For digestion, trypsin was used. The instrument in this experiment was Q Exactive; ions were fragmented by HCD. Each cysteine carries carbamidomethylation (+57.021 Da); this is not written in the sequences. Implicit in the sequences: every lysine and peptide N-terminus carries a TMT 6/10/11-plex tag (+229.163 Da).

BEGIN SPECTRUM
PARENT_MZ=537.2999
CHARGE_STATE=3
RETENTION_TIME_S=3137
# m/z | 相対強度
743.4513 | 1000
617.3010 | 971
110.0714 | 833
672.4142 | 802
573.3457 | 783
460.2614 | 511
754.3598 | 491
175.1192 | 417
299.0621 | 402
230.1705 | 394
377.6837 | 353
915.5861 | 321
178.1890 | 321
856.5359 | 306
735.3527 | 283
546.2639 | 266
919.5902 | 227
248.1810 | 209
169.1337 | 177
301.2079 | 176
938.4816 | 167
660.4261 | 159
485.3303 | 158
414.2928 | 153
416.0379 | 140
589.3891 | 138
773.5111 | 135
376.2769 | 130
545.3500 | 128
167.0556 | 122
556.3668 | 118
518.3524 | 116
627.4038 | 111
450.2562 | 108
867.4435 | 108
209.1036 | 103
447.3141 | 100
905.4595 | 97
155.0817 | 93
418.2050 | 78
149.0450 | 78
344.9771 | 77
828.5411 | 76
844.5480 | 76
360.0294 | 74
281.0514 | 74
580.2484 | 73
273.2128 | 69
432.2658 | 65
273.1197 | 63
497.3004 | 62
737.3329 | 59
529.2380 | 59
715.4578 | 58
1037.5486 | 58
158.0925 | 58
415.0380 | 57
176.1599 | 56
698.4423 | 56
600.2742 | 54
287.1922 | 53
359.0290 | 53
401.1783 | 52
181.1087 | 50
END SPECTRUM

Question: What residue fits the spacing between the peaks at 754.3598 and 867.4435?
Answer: The two peaks differ by 113.0837; this matches leucine or isoleucine (L/I), residue mass 113.0841.

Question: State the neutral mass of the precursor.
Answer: 1608.878 Da, where the mass equals 3 times (m/z − 1.00728).

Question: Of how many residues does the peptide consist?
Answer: Residues: 12.

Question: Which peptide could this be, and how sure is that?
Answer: TEIVALHAQQDR, 99%

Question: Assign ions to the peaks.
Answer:
743.4513,b5
617.3010,y5
110.0714,immonium H
672.4142,b4
573.3457,b3
460.2614,b2
754.3598,y6
175.1192,y1
230.1705,tag ion
377.6837,y6(2+)
856.5359,b6
546.2639,y4
938.4816,y8
545.3500,a3
867.4435,y7
209.1036,HA internal
418.2050,y3
828.5411,a6
432.2658,a2
273.1197,y2-NH3
497.3004,b7(2+)
737.3329,y6-NH3
529.2380,y4-NH3
715.4578,a5
1037.5486,y9
158.0925,y1-NH3
600.2742,y5-NH3
401.1783,y3-NH3
181.1087,HA-CO internal
Another precursor seems to contribute: ALAAAAK/2 at m/z 537.36, with y1 376.2769, b2 414.2928, y2 447.3141, b3 485.3303, y3 518.3524, b4 556.3668, y4 589.3891, b5 627.4038, y5 660.4261, b6 698.4423, y6 773.5111